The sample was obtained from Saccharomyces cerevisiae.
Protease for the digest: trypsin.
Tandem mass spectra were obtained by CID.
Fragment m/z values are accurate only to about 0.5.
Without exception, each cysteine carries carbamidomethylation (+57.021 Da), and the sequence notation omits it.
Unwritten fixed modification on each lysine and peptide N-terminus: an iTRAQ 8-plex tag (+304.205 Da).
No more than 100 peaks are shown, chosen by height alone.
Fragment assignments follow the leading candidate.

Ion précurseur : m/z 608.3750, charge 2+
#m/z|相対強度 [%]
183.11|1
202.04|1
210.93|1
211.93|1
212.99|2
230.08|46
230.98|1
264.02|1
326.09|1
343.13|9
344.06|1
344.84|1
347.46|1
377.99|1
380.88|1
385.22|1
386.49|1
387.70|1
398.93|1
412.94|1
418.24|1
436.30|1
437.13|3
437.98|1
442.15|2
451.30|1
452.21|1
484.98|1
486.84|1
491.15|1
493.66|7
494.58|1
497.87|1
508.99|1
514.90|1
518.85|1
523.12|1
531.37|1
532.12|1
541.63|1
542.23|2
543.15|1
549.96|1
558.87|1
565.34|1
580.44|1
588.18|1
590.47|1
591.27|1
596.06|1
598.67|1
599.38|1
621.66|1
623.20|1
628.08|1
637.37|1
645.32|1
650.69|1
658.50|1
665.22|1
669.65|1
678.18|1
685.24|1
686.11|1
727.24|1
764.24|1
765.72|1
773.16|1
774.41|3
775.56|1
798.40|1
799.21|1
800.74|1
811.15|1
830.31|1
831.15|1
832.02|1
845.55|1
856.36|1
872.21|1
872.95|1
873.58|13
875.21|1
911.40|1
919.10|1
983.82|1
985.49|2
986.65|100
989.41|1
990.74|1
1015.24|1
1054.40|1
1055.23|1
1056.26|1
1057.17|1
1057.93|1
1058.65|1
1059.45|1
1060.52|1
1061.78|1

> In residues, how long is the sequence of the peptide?
The peptide is 8 residues long.

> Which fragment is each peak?
ion	m/z
y2+ +PN	230.08
y3+ +L	343.13
b4+	774.41
b5+ +V	873.58
b6+ +L	986.65
y2-NH3+	212.99
b4+ iso1	775.56

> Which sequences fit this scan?
ILGWVLPN, 99%

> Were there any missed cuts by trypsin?
Zero missed sites.

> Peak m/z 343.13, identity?
For m/z 343.13, the assignment is y3+: the last 3 residues (LPN), charge 1+.

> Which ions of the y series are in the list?
y2 and y3.

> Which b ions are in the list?
b4, b5 and b6.